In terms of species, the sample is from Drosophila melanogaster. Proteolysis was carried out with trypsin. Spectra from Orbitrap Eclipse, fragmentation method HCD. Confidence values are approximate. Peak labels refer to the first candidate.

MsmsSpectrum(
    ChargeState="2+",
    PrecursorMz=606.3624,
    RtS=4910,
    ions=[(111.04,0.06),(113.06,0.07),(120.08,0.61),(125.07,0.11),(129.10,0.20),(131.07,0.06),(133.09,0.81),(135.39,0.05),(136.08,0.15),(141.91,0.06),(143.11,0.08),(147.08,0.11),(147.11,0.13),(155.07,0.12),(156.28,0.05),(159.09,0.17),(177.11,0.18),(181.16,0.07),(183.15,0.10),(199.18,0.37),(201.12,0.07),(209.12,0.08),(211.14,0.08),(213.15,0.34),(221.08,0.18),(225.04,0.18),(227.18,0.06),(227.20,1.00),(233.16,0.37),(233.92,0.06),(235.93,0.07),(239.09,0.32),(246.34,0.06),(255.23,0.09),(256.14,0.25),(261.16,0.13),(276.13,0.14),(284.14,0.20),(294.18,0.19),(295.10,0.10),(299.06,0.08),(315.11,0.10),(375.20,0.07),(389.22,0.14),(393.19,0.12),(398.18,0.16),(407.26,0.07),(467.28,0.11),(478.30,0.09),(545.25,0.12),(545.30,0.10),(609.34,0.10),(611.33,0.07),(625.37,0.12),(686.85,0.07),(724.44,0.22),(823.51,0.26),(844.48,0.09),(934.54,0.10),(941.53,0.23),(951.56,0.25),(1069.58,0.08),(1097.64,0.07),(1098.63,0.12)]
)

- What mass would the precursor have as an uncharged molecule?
  The value is 1210.710 Da, the product of (m/z − 1.00728) and 2.

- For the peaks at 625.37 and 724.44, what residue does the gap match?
  It works out to 99.07, which fits valine (V) (residue mass 99.07).

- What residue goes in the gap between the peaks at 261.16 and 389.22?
  It works out to 128.06, which fits glutamine (Q) (residue mass 128.06).

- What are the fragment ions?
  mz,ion
147.11,y_1
294.18,y_2
407.26,y_3
478.30,y_4
625.37,y_5
724.44,y_6
823.51,y_7
951.56,y_8
1098.63,y_9
261.16,b_2
389.22,b_3
129.10,y_1-H2O
934.54,y_8-NH3
233.16,a_2
375.20,FQV internal
120.08,immonium F

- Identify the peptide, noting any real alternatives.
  {"IFQVVFALFK": 0.99}

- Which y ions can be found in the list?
  y1, y2, y3, y4, y5, y6, y7, y8 and y9.